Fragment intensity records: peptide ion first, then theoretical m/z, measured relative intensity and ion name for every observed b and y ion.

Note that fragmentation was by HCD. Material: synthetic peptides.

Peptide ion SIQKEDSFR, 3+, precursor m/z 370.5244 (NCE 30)
175.1190;22 [y1]
201.1234;12 [b2]
322.1874;14 [y2]
391.1956;15 [y6^2]
409.2194;63 [y3]
455.2249;4 [y7^2]
524.2463;52 [y4]
653.2889;100 [y5]
781.3839;17 [y6]

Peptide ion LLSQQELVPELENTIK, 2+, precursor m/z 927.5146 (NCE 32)
147.1128;2 [y1]
227.1754;14 [b2]
260.1969;2 [y2]
314.2074;3 [b3]
361.2445;2 [y3]
442.2660;3 [b4]
472.2584;1 [y8^2]
475.2875;10 [y4]
570.3246;4 [b5]
604.3301;6 [y5]
699.3672;7 [b6]
717.4141;8 [y6]
812.4512;3 [b7]
846.4567;2 [y7]
911.5197;2 [b8]
943.5095;100 [y8]
1042.5779;21 [y9]
1155.6620;13 [y10]
1284.7046;11 [y11]
1412.7632;5 [y12]
1627.8538;2 [y14]

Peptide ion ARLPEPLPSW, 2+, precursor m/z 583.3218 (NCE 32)
205.0972;13 [y1]
228.1455;2 [b2]
292.1292;21 [y2]
332.6925;7 [b6^2]
341.2296;4 [b3]
389.1819;56 [y3]
389.2345;3 [b7^2]
437.7609;2 [b8^2]
438.2823;1 [b4]
567.3250;22 [b5]
599.3188;1 [y5]
664.3777;5 [b6]
777.4617;100 [b7]
961.5466;11 [b9]

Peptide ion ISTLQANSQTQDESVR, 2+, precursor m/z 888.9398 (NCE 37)
175.1190;40 [y1]
201.1234;12 [b2]
274.1874;10 [y2]
302.1711;24 [b3]
361.2194;38 [y3]
415.2551;5 [b4]
490.2620;81 [y4]
543.3137;3 [b5]
605.2889;27 [y5]
614.3508;3 [b6]
733.3475;22 [y6]
834.3952;53 [y7]
962.4537;23 [y8]
1049.4858;53 [y9]
1163.5287;73 [y10]
1234.5658;100 [y11]
1362.6244;41 [y12]
1475.7085;9 [y13]
1576.7561;3 [y14]
1663.7882;1 [y15]

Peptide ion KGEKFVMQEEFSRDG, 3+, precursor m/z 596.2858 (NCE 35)
186.1237;5 [b2]
191.0663;4 [y2]
291.1375;5 [y5^2]
295.6685;2 [b5^2]
315.1663;21 [b3]
345.2027;6 [b6^2]
347.1674;13 [y3]
410.7229;6 [b7^2]
434.1994;62 [y4]
443.2613;21 [b4]
474.7522;4 [b8^2]
539.2735;4 [b9^2]
581.2678;100 [y5]
590.3297;12 [b5]
603.7948;1 [b10^2]
689.3981;21 [b6]
710.3104;79 [y6]
736.8456;2 [y12^2]
820.4386;13 [b7]
829.8776;2 [y14^2]
839.3530;85 [y7]
948.4971;5 [b8]
967.4116;35 [y8]
1077.5398;2 [b9]
1098.4520;18 [y9]
1197.5205;4 [y10]

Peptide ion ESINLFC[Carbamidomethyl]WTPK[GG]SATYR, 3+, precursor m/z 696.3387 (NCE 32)
175.1190;9 [y1]
217.0819;10 [b2]
330.1660;2 [b3]
338.1823;3 [y2]
420.2221;3 [y6^2]
439.2299;5 [y3]
444.2089;5 [b4]
468.7485;100 [y7^2]
510.2671;16 [y4]
519.2723;14 [y8^2]
557.2930;4 [b5]
597.2991;28 [y5]
612.3120;3 [y9^2]
692.3273;7 [y10^2]
765.8616;8 [y11^2]
822.4036;6 [y12^2]
839.4370;11 [y6]
879.4250;3 [y13^2]
936.4897;100 [y7]
1037.5375;33 [y8]
1223.6167;19 [y9]
1383.6473;10 [y10]
1530.7158;3 [y11]